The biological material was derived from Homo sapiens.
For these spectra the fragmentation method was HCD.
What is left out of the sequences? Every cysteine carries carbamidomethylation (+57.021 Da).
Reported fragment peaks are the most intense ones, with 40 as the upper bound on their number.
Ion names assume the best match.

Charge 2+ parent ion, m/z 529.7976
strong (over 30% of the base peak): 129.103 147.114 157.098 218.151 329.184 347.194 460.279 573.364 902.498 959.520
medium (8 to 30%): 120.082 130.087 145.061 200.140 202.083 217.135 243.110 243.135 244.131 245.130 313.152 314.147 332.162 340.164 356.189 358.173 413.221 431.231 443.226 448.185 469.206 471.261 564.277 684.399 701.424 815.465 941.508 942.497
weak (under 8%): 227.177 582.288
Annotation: y1 (147.114), y2 (218.151), y3 (347.194), y4 (460.279), y5 (573.364), y6 (701.424), y7 (815.465), y8 (902.498), y9 (959.520), b2 (157.098), b3 (244.131), b4 (358.173), y1-NH3 (130.087), y2-H2O (200.140), y3-H2O (329.184), y6-NH3 (684.399), y9-H2O (941.508), y9-NH3 (942.497), y9-H2O^2+ (471.261), b4-H2O (340.164), b5-NH3 (469.206), b6-NH3 (582.288), a2 (129.103), internal-GS (145.061), internal-SN (202.083), internal-LI (227.177), internal-NQ (243.110), internal-IE (243.135), internal-SNQL (443.226)
Match: VGSNQLIEAK - very high, 99%
Calculated mass: 1057.5768 Da; Precursor error: +3.7 ppm; Share of listed intensity explained: 87%; Bonds covered: 9 of 9; Protein: Septin-2 (SEPTIN2, Q15019); Observed mass: 1057.581 Da; Order taken from the database: none